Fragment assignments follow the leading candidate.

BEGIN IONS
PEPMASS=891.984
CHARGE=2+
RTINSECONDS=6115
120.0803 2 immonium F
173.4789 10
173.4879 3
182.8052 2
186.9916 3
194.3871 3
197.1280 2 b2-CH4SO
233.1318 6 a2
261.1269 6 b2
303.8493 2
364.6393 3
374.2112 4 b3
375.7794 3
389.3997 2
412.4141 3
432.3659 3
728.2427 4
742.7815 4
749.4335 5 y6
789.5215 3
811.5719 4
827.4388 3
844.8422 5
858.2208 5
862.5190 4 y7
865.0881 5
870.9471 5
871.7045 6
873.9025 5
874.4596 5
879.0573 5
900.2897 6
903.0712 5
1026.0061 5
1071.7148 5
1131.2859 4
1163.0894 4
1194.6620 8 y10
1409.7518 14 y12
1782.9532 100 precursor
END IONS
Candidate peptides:
- M[Oxidation]LLSQNAFIFRSLNL - probable, 90%
Calculated mass: 1781.9498 Da
Explained intensity: 55%
Bond coverage: 5 of 14
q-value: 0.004
From protein: Interferon alpha/beta receptor 2 (IFNAR2, P48551)
Protein positions: 1-15
Taxon: Homo sapiens
Precursor neutral mass: 1781.953 Da

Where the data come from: Sample species: Homo sapiens. Sample details: run type: fraction series; strain: SK-N-MC expressing HLA-A*02:01; material: cells; health: Ewing sarcoma; treatment: untreated; extract: HLA class I peptides (bb7.2 immunoprecipitation); fraction: 9. Which protease was used? None; the peptides were measured undigested. Recorded on Orbitrap Fusion.